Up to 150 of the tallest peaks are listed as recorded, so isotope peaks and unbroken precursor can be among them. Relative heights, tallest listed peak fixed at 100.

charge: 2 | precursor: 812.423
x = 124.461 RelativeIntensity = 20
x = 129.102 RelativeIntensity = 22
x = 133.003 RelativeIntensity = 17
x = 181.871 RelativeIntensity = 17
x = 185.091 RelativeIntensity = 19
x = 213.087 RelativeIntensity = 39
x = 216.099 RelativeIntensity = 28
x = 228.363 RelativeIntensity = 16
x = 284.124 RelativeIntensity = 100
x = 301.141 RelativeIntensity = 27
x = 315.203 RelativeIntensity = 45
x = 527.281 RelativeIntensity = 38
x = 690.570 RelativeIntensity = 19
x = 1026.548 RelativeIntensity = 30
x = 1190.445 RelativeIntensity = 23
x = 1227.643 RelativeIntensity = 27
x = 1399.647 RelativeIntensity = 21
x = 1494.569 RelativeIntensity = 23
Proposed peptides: {"DPALNSGVSQKPDPAK": "90%"}
Modified residues: none | Monoisotopic mass: 1622.8264 Da | Backbone bonds with an ion: 6 of 15 | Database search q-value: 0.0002 | Protein's organism: Homo sapiens | Measured neutral mass: 1622.831 Da
Matched peaks: b3 284.12, y3 315.20, b2 213.09, y5 527.28, y10 1026.55, SQ internal 216.10, y12 1227.64, y1-H2O 129.10, a2 185.09

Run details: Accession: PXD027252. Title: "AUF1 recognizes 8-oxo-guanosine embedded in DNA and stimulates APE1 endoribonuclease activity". The sample was prepared from Homo sapiens. Digestion: trypsin. Recorded with HCD fragmentation (instrument: Q Exactive).